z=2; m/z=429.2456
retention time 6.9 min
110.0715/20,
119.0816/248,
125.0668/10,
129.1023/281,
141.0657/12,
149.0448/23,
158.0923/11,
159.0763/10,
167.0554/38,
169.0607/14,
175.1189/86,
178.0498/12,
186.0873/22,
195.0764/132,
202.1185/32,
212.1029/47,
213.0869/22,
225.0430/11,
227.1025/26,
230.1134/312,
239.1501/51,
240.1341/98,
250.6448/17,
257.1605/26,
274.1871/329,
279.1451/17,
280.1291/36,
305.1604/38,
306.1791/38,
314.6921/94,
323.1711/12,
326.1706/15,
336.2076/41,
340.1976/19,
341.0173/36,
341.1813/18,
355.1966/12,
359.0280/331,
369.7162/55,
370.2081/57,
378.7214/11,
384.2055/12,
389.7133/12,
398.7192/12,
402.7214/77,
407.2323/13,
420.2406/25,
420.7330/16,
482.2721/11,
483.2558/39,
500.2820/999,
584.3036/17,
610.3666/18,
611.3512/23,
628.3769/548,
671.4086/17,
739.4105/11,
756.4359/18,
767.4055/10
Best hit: TQKPEVR [near certain, 99%]
Modifications: none; Chemical formula: C36H64N12O12; Theoretical neutral mass: 856.4767 Da; Precursor mass error: -0.0 ppm; Intensity explained: 64%; Cleavages seen: 5 of 6; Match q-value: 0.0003; Protein's organism: Phaffia rhodozyma; Observed mass: 856.477 Da
What each peak is: 500.2820: y4 | 628.3769: y5 | 274.1871: y2 | 230.1134: b2 | 314.6921: y5^2 | 175.1189: y1 | 370.2081: y6-NH3^2 | 369.7162: y6-H2O^2 | 212.1029: b2-H2O | 483.2558: y4-NH3 | 306.1791: y5-NH3^2 | 202.1185: a2 | 227.1025: int(PE) | 257.1605: y2-NH3 | 420.2406: precursor-H2O^2 | 611.3512: y5-NH3 | 213.0869: b2-NH3 | 340.1976: b3-H2O | 341.1813: b3-NH3 | 756.4359: y6 | 610.3666: y5-H2O | 584.3036: b5 | 250.6448: y4^2 | 420.7330: precursor-NH3^2 | 326.1706: int(PEV) | 355.1966: int(KPE) | 739.4105: y6-NH3 | 482.2721: y4-H2O | 158.0923: y1-NH3 | 378.7214: y6^2

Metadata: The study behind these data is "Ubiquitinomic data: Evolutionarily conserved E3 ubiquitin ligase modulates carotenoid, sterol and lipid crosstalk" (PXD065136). The sample material stems from Phaffia rhodozyma. Digestion: trypsin. Instrument: Q Exactive HF-X (fragmentation by HCD).